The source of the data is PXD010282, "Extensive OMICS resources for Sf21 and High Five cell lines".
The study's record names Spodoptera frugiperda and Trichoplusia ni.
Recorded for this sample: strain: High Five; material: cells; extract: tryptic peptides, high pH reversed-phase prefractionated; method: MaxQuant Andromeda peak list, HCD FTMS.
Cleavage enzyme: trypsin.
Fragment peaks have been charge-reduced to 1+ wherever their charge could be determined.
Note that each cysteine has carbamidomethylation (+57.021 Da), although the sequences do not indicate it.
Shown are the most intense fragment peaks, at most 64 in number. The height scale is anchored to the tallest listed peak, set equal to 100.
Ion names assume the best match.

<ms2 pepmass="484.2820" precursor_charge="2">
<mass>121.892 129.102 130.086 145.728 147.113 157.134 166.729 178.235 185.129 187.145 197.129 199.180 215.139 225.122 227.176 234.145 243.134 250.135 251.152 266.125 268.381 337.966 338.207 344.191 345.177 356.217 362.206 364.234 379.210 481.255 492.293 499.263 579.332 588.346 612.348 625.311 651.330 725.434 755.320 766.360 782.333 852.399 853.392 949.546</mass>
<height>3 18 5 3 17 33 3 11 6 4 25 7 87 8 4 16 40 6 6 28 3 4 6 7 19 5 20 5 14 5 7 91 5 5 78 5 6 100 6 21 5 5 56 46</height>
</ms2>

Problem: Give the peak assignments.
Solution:
147.113: y1
234.145: y2
362.206: y3
499.263: y4
250.135: y4 2+
612.348: y5
725.434: y6
243.134: b2
356.217: b3
129.102: y1-H2O
130.086: y1-NH3
344.191: y3-H2O
345.177: y3-NH3
481.255: y4-H2O
225.122: b2-H2O
338.207: b3-H2O
588.346: b5-H2O
215.139: a2
199.180: internal-LL-CO
227.176: internal-LL
251.152: internal-LH
266.125: internal-HQ
364.234: internal-LLH
379.210: internal-LHQ
492.293: internal-LLHQ

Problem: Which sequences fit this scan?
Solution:
* ELLLHQSK | almost certain, 99%